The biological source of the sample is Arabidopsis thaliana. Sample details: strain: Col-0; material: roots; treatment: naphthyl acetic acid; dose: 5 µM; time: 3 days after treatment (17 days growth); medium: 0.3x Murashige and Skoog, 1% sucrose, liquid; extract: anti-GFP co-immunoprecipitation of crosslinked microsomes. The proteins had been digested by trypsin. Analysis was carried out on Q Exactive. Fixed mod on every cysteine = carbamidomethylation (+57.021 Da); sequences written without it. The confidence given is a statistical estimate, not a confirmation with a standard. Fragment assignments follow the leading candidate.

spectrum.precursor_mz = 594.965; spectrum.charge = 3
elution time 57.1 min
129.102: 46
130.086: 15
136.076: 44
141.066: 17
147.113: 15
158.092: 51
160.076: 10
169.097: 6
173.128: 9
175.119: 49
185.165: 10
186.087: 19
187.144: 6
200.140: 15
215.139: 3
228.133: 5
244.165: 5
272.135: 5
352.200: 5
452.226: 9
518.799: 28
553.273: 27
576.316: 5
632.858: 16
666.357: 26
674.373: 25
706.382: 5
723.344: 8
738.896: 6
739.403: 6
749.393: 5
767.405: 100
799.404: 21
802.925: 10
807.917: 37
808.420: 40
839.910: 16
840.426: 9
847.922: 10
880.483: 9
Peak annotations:
m/z 175.119: y1 +R
m/z 452.226: y3 +YN
m/z 553.273: y4 +T
m/z 666.357: y5 +L
m/z 767.405: y6 +T
m/z 880.483: y7 +L
m/z 518.799: y8^2+ +R
m/z 576.316: y9^2+ +D
m/z 632.858: y10^2+ +L
m/z 799.404: y13^2+ +GEM[Oxidation]
m/z 186.087: b2 +NA
m/z 272.135: y2-NH3
m/z 749.393: y6-H2O
m/z 158.092: a2
m/z 187.144: int. LT-CO
m/z 215.139: int. LT
m/z 136.076: Y immonium
Candidate sequences:
1. NAGEM[Oxidation]LDRLTLTYNR: firm
Intensity explained: 56%; Bond coverage: 10 of 14; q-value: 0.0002; Neutral mass: 1781.873 Da